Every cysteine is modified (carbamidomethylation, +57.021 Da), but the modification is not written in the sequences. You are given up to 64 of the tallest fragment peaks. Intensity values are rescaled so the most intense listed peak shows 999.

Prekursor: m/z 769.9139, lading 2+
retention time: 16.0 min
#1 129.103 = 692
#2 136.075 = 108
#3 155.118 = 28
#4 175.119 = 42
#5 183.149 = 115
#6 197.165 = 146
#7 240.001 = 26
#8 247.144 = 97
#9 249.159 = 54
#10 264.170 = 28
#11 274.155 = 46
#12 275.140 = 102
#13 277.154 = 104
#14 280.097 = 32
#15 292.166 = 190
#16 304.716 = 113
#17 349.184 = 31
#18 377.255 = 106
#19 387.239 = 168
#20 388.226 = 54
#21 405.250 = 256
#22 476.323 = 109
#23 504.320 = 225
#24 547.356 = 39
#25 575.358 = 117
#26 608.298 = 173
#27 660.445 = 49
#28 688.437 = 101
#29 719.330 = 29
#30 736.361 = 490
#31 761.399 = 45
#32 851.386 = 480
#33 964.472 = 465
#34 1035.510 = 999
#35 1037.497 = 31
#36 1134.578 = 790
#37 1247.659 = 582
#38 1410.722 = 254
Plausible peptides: {"KYIVALDQGTTSSR": 0.99}
Modifications: none
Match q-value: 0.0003
Order not shown by the fragments: G9-T11
Labelled peaks:
mz,ion
136.08,immonium Y
175.12,y1
249.16,YI-CO internal
264.17,a2
274.16,b2-H2O
275.14,b2-NH3
277.15,YI internal
292.17,b2
349.18,y3
377.26,a3
387.24,b3-H2O
388.23,b3-NH3
405.25,b3
476.32,a4
504.32,b4
575.36,b5
608.30,y6
660.45,a6
688.44,b6
719.33,y7-NH3
736.36,y7
761.40,p-NH3²⁺
851.39,y8
964.47,y9
1035.51,y10
1134.58,y11
1247.66,y12
1410.72,y13

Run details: Protein digestion was performed with trypsin. Recorded with HCD fragmentation (instrument: Q Exactive).